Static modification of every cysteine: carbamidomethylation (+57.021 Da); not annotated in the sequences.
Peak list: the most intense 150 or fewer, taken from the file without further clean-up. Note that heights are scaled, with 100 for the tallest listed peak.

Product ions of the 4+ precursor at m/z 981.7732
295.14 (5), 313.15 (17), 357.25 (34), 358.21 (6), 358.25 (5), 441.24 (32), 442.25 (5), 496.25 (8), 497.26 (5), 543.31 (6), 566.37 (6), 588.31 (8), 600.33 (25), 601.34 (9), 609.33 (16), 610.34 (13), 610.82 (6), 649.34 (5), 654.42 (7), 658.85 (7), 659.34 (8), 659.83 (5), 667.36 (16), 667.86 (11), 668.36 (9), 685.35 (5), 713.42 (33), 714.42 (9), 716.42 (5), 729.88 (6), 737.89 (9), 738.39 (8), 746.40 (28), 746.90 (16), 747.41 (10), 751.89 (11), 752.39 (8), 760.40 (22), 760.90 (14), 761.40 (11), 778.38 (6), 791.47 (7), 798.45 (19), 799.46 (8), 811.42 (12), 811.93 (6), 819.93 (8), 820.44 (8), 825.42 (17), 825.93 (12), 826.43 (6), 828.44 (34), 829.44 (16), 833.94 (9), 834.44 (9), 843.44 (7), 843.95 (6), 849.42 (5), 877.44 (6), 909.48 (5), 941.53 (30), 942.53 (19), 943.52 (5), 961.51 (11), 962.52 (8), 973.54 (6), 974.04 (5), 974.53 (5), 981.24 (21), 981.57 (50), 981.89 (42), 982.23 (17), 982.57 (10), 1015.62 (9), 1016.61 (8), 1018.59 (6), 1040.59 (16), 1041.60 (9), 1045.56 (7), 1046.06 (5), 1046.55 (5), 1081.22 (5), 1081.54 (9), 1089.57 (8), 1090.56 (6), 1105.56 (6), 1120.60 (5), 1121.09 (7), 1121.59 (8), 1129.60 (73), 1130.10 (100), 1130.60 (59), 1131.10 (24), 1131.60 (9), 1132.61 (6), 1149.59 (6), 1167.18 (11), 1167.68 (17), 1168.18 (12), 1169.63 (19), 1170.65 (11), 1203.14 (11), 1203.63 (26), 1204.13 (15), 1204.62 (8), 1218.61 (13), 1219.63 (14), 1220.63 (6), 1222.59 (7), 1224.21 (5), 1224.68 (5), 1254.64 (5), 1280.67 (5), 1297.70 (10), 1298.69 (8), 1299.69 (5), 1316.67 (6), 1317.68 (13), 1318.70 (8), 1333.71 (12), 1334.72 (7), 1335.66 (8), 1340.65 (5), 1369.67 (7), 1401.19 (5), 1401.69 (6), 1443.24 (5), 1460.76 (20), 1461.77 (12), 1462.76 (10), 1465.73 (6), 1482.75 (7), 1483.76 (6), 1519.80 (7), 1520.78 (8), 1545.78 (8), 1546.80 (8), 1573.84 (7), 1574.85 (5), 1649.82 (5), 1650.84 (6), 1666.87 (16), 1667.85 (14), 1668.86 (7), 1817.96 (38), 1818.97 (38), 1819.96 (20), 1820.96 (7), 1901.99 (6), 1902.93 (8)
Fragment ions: 357.25 y_3, 543.31 y_5, 600.33 y_6, 713.42 y_7, 828.44 y_8, 941.53 y_9, 1040.59 y_10, 1169.63 y_11, 1297.70 y_12, 1460.76 y_13, 1573.84 y_14, 1817.96 y_16, 909.48 y_16^2, 973.54 y_17^2, 1045.56 y_19^2, 1129.60 y_21^2, 1203.14 y_22^2, 654.42 b_6, 791.47 b_7, 1018.59 b_9, 1333.71 b_12, 667.36 b_12^2, 1519.80 b_13, 760.40 b_13^2, 1666.87 b_14, 833.94 b_14^2, 811.42 y_8-NH3, 1280.67 y_12-NH3, 1120.60 y_21-H2O^2, 1121.09 y_21-NH3^2, 658.85 b_12-NH3^2, 751.89 b_13-NH3^2, 1649.82 b_14-NH3, 825.42 b_14-NH3^2, 313.15 PAGS internal, 358.21 PFI internal, 441.24 PAGSK internal, 358.25 y_3 isotope, 442.25 PAGSK internal isotope, 601.34 y_6 isotope, 667.86 b_12^2 isotope, 714.42 y_7 isotope, 752.39 b_13-NH3^2 isotope, 760.90 b_13^2 isotope, 761.40 b_13^2 2nd isotope, 825.93 b_14-NH3^2 isotope, 826.43 b_14-NH3^2 2nd isotope, 834.44 b_14^2 isotope, 942.53 y_9 isotope, 974.04 y_17^2 isotope, 1041.60 y_10 isotope, 1046.06 y_19^2 isotope, 1121.59 y_21-NH3^2 isotope, 1130.10 y_21^2 isotope, 1130.60 y_21^2 2nd isotope, 1131.10 y_21^2 3rd isotope, 1298.69 y_12 isotope, 1299.69 y_12 2nd isotope, 1334.72 b_12 isotope, 1461.77 y_13 isotope, 1574.85 y_14 isotope, 1818.97 y_16 isotope, 1819.96 y_16 2nd isotope, 1820.96 y_16 3rd isotope
ID: AILDKLHNLNSNWFPAGSKPFIYQEVIDLGGEPIK
ID confidence: near certain
Modified residues: none
Backbone bonds with an ion: 20 of 34
Precursor neutral mass: 3923.064 Da
Order not fixed by the main ion series: A1-L6, N8-L9, N10-N12, P15-A16, G17-S18, P20-F21, G31-E32, P33-K35

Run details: Source species: Homo sapiens. Conditions of this sample: material: urine; method: MStern blot, Q Exactive, 75 min gradient, DDA. The sample was digested using trypsin. Which fragmentation method? HCD.